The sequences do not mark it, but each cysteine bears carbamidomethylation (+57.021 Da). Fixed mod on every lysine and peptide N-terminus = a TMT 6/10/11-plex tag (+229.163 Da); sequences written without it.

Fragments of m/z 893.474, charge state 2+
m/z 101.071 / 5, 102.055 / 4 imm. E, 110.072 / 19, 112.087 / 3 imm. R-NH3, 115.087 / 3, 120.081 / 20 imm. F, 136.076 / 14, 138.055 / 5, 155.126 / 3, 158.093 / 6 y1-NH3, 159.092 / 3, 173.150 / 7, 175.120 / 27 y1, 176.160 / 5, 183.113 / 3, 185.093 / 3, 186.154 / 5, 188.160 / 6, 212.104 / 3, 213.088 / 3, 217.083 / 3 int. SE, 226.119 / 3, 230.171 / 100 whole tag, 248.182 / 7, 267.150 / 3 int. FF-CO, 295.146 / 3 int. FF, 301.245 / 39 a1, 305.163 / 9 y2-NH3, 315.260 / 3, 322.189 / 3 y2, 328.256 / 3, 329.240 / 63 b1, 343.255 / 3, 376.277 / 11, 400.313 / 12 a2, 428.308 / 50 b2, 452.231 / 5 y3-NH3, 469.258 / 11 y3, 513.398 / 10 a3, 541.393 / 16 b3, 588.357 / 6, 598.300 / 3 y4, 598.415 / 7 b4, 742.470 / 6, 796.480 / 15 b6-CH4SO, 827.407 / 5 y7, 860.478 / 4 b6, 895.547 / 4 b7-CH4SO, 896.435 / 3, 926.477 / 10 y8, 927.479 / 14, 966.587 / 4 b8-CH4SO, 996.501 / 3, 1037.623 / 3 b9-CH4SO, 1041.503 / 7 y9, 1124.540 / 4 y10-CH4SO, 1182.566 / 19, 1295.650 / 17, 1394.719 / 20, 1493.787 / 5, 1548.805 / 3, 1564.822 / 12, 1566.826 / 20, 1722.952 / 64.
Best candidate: VVIGM(+15.99)DVAASEFFR 99%
Modified residues: oxidation on M5; Chemical formula: C78[13C]4H129N18[15N]O23S; Monoisotopic mass: 1784.9334 Da; Intensity explained: 59%; Bonds covered: 11 of 13; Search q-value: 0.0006; Order taken from the database: A8-S10

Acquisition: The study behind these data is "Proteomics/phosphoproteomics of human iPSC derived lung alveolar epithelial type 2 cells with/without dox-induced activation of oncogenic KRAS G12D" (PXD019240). Source species: Homo sapiens. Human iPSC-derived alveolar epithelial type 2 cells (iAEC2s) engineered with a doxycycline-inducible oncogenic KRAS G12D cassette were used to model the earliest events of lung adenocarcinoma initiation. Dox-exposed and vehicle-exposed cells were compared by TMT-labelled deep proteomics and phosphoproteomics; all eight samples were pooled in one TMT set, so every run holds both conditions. The proteins had been digested by trypsin. Data acquired on Q Exactive HF-X. Fragment peaks have been charge-reduced to 1+ wherever their charge could be determined.